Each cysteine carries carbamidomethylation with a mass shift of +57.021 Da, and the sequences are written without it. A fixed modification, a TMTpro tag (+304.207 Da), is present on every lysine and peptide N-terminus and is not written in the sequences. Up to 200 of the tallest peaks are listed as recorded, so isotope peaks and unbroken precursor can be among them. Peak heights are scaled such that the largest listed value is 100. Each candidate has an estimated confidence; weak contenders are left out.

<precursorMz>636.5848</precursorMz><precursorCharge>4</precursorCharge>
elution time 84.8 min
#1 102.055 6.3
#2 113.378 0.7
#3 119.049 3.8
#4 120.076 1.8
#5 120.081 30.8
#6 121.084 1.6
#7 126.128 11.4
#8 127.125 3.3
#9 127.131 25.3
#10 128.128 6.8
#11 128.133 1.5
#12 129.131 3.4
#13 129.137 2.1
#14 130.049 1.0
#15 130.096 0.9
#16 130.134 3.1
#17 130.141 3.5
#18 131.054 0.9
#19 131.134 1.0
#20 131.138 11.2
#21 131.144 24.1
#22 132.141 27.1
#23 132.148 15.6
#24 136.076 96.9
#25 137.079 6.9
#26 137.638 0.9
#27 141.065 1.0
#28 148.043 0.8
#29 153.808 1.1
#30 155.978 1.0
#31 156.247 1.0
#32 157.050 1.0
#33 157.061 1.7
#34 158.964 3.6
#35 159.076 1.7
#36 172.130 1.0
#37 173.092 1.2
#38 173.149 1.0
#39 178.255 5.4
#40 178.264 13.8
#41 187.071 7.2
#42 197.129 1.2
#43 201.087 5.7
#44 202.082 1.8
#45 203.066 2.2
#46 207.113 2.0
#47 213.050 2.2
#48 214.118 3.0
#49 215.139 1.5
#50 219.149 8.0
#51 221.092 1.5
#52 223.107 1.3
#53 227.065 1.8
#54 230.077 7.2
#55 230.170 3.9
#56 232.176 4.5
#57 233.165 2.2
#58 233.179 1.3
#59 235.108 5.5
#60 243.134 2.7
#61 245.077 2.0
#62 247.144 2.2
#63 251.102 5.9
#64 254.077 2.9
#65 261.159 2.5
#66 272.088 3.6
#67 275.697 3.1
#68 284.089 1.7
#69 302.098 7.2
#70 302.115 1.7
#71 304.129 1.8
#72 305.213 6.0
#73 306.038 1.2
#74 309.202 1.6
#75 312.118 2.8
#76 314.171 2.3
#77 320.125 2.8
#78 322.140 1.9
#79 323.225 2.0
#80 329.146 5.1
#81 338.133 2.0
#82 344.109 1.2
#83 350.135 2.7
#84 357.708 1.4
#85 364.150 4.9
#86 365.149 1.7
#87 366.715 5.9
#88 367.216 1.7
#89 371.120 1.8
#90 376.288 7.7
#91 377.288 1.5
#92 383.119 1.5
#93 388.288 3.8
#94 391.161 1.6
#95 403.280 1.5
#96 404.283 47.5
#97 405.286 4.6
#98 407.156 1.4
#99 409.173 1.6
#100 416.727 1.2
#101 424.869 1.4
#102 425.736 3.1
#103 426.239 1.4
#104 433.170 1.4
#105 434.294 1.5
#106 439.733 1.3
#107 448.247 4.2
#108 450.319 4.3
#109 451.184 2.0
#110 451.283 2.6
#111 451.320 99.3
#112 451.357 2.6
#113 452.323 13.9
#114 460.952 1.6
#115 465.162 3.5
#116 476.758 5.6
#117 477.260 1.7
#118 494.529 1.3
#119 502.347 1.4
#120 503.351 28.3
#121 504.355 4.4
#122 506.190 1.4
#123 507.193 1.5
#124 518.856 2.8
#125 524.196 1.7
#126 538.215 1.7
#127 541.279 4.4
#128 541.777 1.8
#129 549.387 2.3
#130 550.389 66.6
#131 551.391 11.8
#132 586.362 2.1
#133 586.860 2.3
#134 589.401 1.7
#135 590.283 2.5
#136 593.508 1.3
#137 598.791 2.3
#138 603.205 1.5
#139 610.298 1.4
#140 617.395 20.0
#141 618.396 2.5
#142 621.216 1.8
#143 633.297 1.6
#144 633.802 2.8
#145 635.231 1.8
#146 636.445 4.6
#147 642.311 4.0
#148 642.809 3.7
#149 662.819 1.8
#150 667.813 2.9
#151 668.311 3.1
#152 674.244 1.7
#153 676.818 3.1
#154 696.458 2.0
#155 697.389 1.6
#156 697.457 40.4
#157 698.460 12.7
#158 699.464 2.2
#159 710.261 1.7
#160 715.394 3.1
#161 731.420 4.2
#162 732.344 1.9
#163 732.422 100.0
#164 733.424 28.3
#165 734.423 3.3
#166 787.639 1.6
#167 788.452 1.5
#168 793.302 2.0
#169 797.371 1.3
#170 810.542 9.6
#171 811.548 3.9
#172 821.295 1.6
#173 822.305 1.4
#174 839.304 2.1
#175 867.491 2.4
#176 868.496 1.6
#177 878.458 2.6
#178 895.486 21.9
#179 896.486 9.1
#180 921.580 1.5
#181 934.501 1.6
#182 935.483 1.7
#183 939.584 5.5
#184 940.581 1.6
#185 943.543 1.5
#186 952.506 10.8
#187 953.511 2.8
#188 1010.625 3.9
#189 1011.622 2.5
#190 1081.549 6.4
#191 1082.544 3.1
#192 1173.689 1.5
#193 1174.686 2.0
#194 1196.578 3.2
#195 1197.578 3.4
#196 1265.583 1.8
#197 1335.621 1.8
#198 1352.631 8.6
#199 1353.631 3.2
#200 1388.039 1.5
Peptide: VVNDYGEDSSYAELFVK (99%)
Modified residues: only the fixed ones
Monoisotopic mass: 2542.3088 Da
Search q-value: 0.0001
Neutral mass: 2542.310 Da
Order not fixed by the main ion series: none
Explained peaks: imm(E) = 102.055 | imm(F) = 120.081 | imm(F)+i = 121.084 | tag reporter = 126.128 | tag reporter = 127.125 | tag reporter = 127.131 | tag reporter = 128.128 | tag reporter = 128.133 | tag reporter = 129.131 | tag reporter = 129.137 | tag reporter = 130.134 | tag reporter = 130.141 | tag reporter = 131.134 | tag reporter = 131.138 | tag reporter = 131.144 | tag reporter = 132.141 | tag reporter = 132.148 | imm(Y) = 136.076 | imm(Y)+i = 137.079 | int(GE-28) = 159.076 | int(AE-28) = 173.092 | int(GE) = 187.071 | int(AE) = 201.087 | int(ND-28) = 202.082 | int(DS) = 203.066 | int(YA-28) = 207.113 | int(VN) = 214.118 | int(EL-28) = 215.139 | int(FV-28) = 219.149 | int(YG) = 221.092 | int(SY-28) = 223.107 | int(ED-18) = 227.065 | int(ND) = 230.077 | int(LF-28) = 233.165 | int(YA) = 235.108 | int(EL) = 243.134 | int(ED) = 245.077 | int(FV) = 247.144 | int(SY) = 251.102 | int(LF) = 261.159 | y2(2+) = 275.697 | int(GED-18) = 284.089 | int(GED) = 302.098 | int(SYA-18) = 304.129 | intact tag = 305.213 | int(AEL) = 314.171 | int(SSY-18) = 320.125 | int(SYA) = 322.140 | int(VND) = 329.146 | int(SSY) = 338.133 | int(YGE) = 350.135 | int(YAE) = 364.150 | a1 = 376.288 | a1+i = 377.288 | b1 = 404.283 | b1+i = 405.286 | int(SSYA) = 409.173 | y1-17 = 434.294 | int(SYAE) = 451.184 | y1 = 451.320 | y1+i = 452.323 | int(DYGE) = 465.162 | b2 = 503.351 | b2+i = 504.355 | y2 = 550.389 | y2+i = 551.391 | a3 = 589.401 | b3 = 617.395 | b3+i = 618.396 | y3 = 697.457 | y3+i = 698.460 | y3+2i = 699.464 | b4-17 = 715.394 | b4 = 732.422 | b4+i = 733.424 | b4+2i = 734.423 | y4 = 810.542 | y4+i = 811.548 | a5 = 867.491 | a5+i = 868.496 | b5-17 = 878.458 | b5 = 895.486 | b5+i = 896.486 | y5-18 = 921.580 | b6-18 = 934.501 | b6-17 = 935.483 | y5 = 939.584 | y5+i = 940.581 | b6 = 952.506 | b6+i = 953.511 | y6 = 1010.625 | y6+i = 1011.622 | b7 = 1081.549 | b7+i = 1082.544 | y7 = 1173.689 | y7+i = 1174.686 | b8 = 1196.578 | b8+i = 1197.578 | b10-18 = 1352.631 | b10-18+i = 1353.631

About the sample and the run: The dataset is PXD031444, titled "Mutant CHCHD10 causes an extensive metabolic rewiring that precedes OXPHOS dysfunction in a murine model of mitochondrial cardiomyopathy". Sample source (organism): Mus musculus. The study asks how mutant CHCHD10 drives metabolic rewiring and the mitochondrial integrated stress response in the heart before bioenergetic failure. Heart tissue from CHCHD10 knock-in mutant mice and wild-type controls was profiled by proteomics. Protein cleavage by trypsin. Instrument used: Orbitrap Fusion Lumos. Fragmentation used: HCD.